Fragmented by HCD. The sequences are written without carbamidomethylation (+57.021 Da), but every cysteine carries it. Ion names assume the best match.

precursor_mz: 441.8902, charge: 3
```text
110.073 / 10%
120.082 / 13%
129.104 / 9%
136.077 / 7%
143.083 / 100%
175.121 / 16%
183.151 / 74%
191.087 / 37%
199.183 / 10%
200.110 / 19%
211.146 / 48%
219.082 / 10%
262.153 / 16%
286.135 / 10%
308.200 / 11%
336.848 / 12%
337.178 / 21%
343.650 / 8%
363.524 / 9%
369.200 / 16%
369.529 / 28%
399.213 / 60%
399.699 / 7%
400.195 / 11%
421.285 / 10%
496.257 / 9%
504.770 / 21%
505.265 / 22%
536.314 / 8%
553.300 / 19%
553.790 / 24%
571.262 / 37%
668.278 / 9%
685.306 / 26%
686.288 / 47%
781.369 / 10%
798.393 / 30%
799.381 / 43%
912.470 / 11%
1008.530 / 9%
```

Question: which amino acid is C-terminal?
The residue is arginine (R).

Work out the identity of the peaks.
175.12: y1+, 262.15: y2+, 399.21: y3+, 200.11: y3++, 571.26: y5+, 286.14: y5++, 685.31: y6+, 798.39: y7+, 399.70: y7++, 1008.53: y9+, 504.77: y9++, 336.85: y9+++, 553.30: y10++, 369.20: y10+++, 219.08: b2+, 668.28: y6-NH3+, 781.37: y7-NH3+, 496.26: y9-NH3++, 191.09: a2+, 308.20: internal-PPI, 421.29: internal-PPII, 110.07: Imm-H

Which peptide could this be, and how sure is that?
SMPPIINGDHSR
Probability: 0.99
Could also be: none